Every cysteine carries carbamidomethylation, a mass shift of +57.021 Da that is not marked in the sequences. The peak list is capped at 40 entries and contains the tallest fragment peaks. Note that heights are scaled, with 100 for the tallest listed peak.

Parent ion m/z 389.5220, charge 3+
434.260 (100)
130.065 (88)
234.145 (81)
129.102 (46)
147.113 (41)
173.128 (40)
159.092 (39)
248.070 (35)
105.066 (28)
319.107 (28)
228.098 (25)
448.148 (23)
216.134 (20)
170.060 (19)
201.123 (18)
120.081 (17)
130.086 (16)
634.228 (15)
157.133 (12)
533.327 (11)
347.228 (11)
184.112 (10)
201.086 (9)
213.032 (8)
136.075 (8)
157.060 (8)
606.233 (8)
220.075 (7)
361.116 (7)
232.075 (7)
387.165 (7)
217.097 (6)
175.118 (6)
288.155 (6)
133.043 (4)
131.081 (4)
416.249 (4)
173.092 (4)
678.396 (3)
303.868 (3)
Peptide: SCAEWVSLSK
Match confidence: 0.99
Precursor mass error: +0.4 ppm
Intensity explained: 70%
Protein's organism: Homo sapiens
Order not fixed by the main ion series: S1-C2
Assigned peaks:
434.260 (100) y4
130.065 (88) ?
234.145 (81) y2
129.102 (46) y1-18
147.113 (41) y1
173.128 (40) int(SL-28)
159.092 (39) immonium W
248.070 (35) b2
105.066 (28) ?
319.107 (28) b3
228.098 (25) ?
448.148 (23) b4
216.134 (20) y2-18
170.060 (19) ?
201.123 (18) int(SL)
120.081 (17) ?
130.086 (16) y1-17
634.228 (15) b5
157.133 (12) ?
533.327 (11) y5
347.228 (11) y3
184.112 (10) ?
201.086 (9) int(AE)
213.032 (8) ?
136.075 (8) ?
157.060 (8) ?
606.233 (8) a5
220.075 (7) a2
361.116 (7) int(CAE)
232.075 (7) int(CA)
387.165 (7) int(AEW)
217.097 (6) ?
175.118 (6) ?
288.155 (6) int(SLS)
133.043 (4) immonium C(cam)
131.081 (4) ?
416.249 (4) y4-18
173.092 (4) int(AE-28)
678.396 (3) ?
303.868 (3) ?

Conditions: The sample was taken from Homo sapiens. Conditions of this sample: material: right atrium biopsy; clinical group: mitral valve regurgitation; fraction: 10. Proteolytic enzyme: trypsin. The measurements used Q Exactive as the mass spectrometer and HCD for fragmentation.